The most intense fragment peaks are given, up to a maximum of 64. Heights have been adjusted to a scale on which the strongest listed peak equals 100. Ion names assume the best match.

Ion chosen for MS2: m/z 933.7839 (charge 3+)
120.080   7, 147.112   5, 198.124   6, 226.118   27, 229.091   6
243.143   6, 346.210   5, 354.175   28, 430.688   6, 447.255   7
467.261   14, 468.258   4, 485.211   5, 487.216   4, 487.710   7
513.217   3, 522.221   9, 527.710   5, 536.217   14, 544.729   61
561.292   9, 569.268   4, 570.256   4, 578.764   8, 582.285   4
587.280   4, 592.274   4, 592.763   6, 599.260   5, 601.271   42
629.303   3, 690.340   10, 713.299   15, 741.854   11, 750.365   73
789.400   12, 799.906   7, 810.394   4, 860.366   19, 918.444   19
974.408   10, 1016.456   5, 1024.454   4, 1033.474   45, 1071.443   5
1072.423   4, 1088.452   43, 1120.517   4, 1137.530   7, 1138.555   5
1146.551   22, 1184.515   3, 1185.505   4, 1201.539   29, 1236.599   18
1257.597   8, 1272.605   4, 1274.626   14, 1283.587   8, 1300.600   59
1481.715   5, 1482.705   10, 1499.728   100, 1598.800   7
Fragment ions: imm F = 120.080, y1 = 147.112, internal-PQ-CO = 198.124, internal-PQ = 226.118, internal-NN = 229.091, y3 = 346.210, internal-PQQ = 354.175, b7 2+ = 430.688, y4 = 447.255, internal-PQQL = 467.261, b4 = 485.211, b8 2+ = 487.710, b9-NH3 2+ = 536.217, b9 2+ = 544.729, y5 = 561.292, internal-PQQLN[+0.9840] = 582.285, b10-H2O 2+ = 592.274, b10-NH3 2+ = 592.763, b5 = 599.260, b10 2+ = 601.271, y11-NH3 2+ = 629.303, y6 = 690.340, b6 = 713.299, y13-NH3 2+ = 741.854, y13 2+ = 750.365, y7 = 789.400, y14 2+ = 799.906, b7 = 860.366, y8 = 918.444, b8 = 974.408, y9-NH3 = 1016.456, b9-CH4SO = 1024.454, y9 = 1033.474, b9-NH3 = 1071.443, b9 = 1088.452, b10-CH4SO = 1137.530, y10 = 1146.551, b10-NH3 = 1184.515, b10 = 1201.539, b11-CH4SO = 1236.599, y11-NH3 = 1257.597, a11 = 1272.605, y11 = 1274.626, b11-NH3 = 1283.587, b11 = 1300.600, y13-H2O = 1481.715, y13-NH3 = 1482.705, y13 = 1499.728, y14 = 1598.800
Candidate: HSM[+15.9949]LNNFNNIVPQQLN[+0.9840]EVENTAQK - 95%
Modified residues: oxidation on M3 and deamidation on N16; Theoretical neutral mass: 2798.3294 Da; Precursor mass error: +0.2 ppm; Intensity explained: 92%; Cleavages seen: 18 of 23; Source protein: Stress-induced protein 1 (sip-1, Q20363); Protein's organism: Caenorhabditis elegans

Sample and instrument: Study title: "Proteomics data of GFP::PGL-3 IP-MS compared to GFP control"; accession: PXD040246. Taxonomy: Caenorhabditis elegans. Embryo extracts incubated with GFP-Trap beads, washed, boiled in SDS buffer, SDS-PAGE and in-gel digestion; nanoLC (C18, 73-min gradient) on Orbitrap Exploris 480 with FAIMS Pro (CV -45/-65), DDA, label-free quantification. Conditions of this sample: material: embryos; treatment: heat stress (26 °C); extract: GFP-Trap immunoprecipitation. Cleavage enzyme: trypsin. The instrument was Orbitrap Exploris 480, and the fragmentation method was HCD.